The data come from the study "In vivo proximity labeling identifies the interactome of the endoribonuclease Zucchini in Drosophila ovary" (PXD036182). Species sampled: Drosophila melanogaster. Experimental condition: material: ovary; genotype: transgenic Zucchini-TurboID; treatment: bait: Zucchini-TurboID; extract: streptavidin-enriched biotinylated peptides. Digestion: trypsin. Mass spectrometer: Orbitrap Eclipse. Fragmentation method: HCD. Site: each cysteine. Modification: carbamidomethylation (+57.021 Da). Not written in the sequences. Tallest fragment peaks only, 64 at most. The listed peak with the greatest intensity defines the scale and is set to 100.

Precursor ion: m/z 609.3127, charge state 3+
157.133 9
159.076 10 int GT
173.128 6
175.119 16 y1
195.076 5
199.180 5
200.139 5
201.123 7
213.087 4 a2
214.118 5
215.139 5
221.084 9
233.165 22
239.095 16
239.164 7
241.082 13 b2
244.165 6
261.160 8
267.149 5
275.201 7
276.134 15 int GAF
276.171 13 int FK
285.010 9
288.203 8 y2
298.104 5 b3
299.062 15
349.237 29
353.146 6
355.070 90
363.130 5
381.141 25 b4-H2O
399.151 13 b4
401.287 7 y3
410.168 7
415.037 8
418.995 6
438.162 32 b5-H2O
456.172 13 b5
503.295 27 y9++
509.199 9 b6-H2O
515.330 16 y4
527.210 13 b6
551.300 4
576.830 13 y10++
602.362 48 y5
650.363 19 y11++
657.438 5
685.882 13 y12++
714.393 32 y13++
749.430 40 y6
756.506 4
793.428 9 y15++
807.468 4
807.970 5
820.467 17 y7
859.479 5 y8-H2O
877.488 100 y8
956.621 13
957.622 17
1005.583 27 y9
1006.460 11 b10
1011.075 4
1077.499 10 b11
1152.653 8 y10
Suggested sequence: [Gln->pyro-Glu]-QEGTGAFFKGAFSNILR (99%)
Modified residues: cyclisation to pyroglutamate on the N-terminus
Matched intensity: 62%
Bonds covered: 15 of 16
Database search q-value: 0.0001
Protein match: ADP,ATP carrier protein (sesB, Q26365)
Taxon: Drosophila melanogaster